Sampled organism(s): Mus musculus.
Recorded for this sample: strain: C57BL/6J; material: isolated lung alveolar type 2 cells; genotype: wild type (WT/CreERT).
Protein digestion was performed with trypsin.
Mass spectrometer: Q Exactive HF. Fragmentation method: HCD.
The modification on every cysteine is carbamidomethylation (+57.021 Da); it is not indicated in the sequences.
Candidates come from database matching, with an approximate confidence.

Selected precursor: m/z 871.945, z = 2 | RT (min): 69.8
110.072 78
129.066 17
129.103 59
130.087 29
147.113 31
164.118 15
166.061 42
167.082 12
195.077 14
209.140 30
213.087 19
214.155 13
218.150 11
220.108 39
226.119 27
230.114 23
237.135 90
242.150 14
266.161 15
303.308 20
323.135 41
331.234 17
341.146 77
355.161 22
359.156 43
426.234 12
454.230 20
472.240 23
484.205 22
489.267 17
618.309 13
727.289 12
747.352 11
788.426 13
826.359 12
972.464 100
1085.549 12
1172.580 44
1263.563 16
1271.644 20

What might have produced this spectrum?
ETQIVSLPQEENEVK (99%)

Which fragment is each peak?
147.113 y1, 489.267 y4, 618.309 y5, 747.352 y6, 972.464 y8, 1085.549 y9, 1172.580 y10, 1271.644 y11, 359.156 b3, 472.240 b4, 129.103 y1-H2O, 130.087 y1-NH3, 213.087 b2-H2O, 341.146 b3-H2O, 454.230 b4-H2O, 214.155 internal-QI-CO, 226.119 internal-PQ, 230.114 internal-TQ, 242.150 internal-QI, 355.161 internal-PQE, 426.234 internal-SLPQ, 484.205 internal-PQEE, 727.289 internal-PQEENE